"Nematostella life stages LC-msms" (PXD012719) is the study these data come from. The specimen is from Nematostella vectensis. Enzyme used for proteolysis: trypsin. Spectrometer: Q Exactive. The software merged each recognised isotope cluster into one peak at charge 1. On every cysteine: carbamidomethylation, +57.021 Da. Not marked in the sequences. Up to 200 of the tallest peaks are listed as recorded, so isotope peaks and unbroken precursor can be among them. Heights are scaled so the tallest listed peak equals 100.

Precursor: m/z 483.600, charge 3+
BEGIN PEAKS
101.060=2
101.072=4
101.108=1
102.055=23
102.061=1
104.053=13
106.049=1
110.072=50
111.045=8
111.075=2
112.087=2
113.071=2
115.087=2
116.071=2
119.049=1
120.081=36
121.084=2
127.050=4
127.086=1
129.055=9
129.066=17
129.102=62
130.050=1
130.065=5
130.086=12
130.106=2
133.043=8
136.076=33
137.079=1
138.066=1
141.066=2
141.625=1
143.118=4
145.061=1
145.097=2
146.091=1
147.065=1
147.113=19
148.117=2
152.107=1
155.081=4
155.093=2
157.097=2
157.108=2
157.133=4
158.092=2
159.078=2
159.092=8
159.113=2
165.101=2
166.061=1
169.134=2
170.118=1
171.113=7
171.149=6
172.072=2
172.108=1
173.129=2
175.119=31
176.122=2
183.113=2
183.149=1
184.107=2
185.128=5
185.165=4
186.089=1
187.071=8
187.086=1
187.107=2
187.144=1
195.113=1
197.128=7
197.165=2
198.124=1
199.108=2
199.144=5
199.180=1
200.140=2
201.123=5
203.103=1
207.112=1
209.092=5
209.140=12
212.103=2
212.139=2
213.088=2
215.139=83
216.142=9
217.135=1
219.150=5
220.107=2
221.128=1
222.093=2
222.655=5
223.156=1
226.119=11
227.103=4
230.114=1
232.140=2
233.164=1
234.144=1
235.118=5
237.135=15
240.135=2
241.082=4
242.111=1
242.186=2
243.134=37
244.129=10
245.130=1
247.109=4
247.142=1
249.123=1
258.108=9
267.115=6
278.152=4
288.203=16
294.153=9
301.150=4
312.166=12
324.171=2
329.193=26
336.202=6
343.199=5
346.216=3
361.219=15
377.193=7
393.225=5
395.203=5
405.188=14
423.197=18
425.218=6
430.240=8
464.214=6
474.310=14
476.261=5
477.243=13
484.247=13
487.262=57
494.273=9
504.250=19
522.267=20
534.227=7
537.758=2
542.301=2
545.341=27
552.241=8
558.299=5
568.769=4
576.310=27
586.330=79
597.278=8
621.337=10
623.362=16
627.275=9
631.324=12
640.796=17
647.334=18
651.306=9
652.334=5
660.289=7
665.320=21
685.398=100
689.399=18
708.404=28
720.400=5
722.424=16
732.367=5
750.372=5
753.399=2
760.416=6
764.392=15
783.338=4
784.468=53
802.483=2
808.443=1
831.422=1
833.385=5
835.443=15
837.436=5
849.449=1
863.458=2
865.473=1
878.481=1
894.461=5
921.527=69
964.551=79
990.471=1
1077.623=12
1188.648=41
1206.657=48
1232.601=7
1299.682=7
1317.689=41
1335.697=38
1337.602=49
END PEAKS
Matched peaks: 102.055 = imm E, 110.072 = imm H, 111.075 = imm H+i, 112.087 = imm R-NH3, 127.086 = int(PG-CO), 129.102 = int(GV-CO), 141.066 = int(GT-H2O), 155.081 = int(PG), 157.097 = int(GV), 157.108 = y1-H2O, 158.092 = y1-NH3, 159.078 = int(GT), 165.101 = y3^2, 171.113 = int(TP-CO), 171.149 = int(VV-CO), 175.119 = y1, 176.122 = y1+i, 187.071 = int(EG), 199.108 = int(TP), 199.144 = int(VV), 207.112 = y4-NH3^2, 209.140 = int(VH-CO), 215.139 = a2, 216.142 = a2+i, 232.140 = y2, 237.135 = int(VH), 243.134 = b2, 294.153 = int(GVH), 312.166 = y3-NH3, 329.193 = y3, 336.202 = int(VHV), 343.199 = y7^2, 393.225 = int(GVHV), 423.197 = int(EGVH), 430.240 = y4, 487.262 = y5, 586.330 = y6, 665.320 = b6, 685.398 = y7, 764.392 = b7, 784.468 = y8, 863.458 = b8, 921.527 = y9, 1077.623 = y11, 1188.648 = y12-H2O, 1206.657 = y12, 1317.689 = y13-H2O, 1335.697 = y13
Assignment: LEEGVHVVVGTPGR
Probability correct: 0.99
Mods: none
Calculated monoisotopic mass: 1447.7783 Da
Matched intensity: 51%
Bonds covered: 12 of 13
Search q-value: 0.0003
Species: Nematostella vectensis
Stretches of unproven order: G4-V5